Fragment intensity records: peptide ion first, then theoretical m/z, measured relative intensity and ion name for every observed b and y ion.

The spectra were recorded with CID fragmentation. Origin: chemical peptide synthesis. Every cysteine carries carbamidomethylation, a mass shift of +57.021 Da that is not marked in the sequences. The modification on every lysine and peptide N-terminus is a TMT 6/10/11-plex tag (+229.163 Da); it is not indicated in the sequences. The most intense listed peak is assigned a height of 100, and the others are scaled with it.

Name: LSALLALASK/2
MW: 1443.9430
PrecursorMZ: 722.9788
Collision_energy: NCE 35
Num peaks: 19
343.254 22 b1
376.276 37 y1
430.286 22 b2
463.308 62 y2
472.821 9 y7++
501.323 53 b3
534.345 85 y3
614.407 100 b4
647.429 62 y4
718.466 6 y5
727.492 26 b5
798.529 78 b6
831.550 62 y6
911.613 59 b7
944.634 30 y7
982.650 40 b8
1015.671 16 y8
1069.682 16 b9
1102.703 42 y9

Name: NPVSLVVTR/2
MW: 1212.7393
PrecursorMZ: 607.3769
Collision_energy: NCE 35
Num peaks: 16
175.119 4 y1
276.167 2 y2
344.213 67 b1
375.235 3 y3
441.266 3 b2
474.303 2 y4
540.334 8 b3
587.388 4 y5
627.366 7 b4
674.420 9 y6
740.450 19 b5
773.488 4 y7
839.519 28 b6
870.541 100 y8
938.587 19 b7
1039.635 11 b8

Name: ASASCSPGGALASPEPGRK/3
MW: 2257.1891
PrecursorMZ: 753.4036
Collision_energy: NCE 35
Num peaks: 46
266.692 2 y2++
301.207 23 b1
343.729 80 y4++
376.276 22 y1
388.239 18 b2
408.250 2 y5++
456.777 32 y6++
459.276 26 b3
500.293 31 y7++
532.377 3 y2
535.811 25 y8++
546.308 25 b4
589.398 2 y3
592.353 17 y9++
627.872 11 y10++
656.383 9 y11++
684.893 7 y12++
686.451 47 y4
706.339 42 b5
733.420 100 y13++
776.936 25 y14++
793.371 64 b6
815.494 6 y5
856.951 24 y15++
890.424 1 b7
900.467 28 y16++
912.546 84 y6
935.986 35 y17++
941.968 27 b18++
947.445 8 b8
979.502 49 y18++
999.578 51 y7
1004.467 9 b9
1070.616 41 y8
1075.504 42 b10
1183.700 9 y9
1188.588 15 b11
1254.737 1 y10
1259.625 16 b12
1311.758 3 y11
1346.657 18 b13
1368.780 5 y12
1465.832 10 y13
1552.865 2 y14
1572.753 23 b15
1726.827 1 b17

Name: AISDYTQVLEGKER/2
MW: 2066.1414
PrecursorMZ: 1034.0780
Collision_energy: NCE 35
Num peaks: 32
301.207 7 b1
414.291 18 b2
501.323 8 b3
530.322 2 y7++
594.351 2 y8++
616.350 100 b4
644.875 3 y9++
661.419 2 y3
718.441 95 y4
726.406 75 y10++
779.414 19 b5
783.920 5 y11++
847.484 24 y5
880.461 14 b6
882.501 9 b12++
883.978 8 y13++
947.022 40 b13++
960.568 39 y6
1008.520 30 b7
1059.636 18 y7
1107.588 30 b8
1187.695 15 y8
1220.672 25 b9
1288.742 16 y9
1349.715 55 b10
1406.736 4 b11
1451.806 91 y10
1566.833 12 y11
1653.865 33 y12
1763.994 4 b12
1766.949 15 y13
1893.037 23 b13

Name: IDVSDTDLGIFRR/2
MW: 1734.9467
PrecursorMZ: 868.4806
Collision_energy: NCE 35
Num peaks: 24
343.254 3 b1
381.243 3 y6++
458.281 32 b2
489.280 3 y8++
557.350 5 b3
639.844 17 y11++
644.382 4 b4
648.394 2 y5
697.357 4 y12++
759.409 82 b5
761.478 79 y6
781.425 21 b12++
876.505 1 y7
975.483 100 b7
977.553 46 y8
1088.567 3 b8
1092.580 2 y9
1145.589 2 b9
1179.612 2 y10
1258.673 3 b10
1278.680 17 y11
1393.707 2 y12
1405.741 1 b11
1561.842 22 b12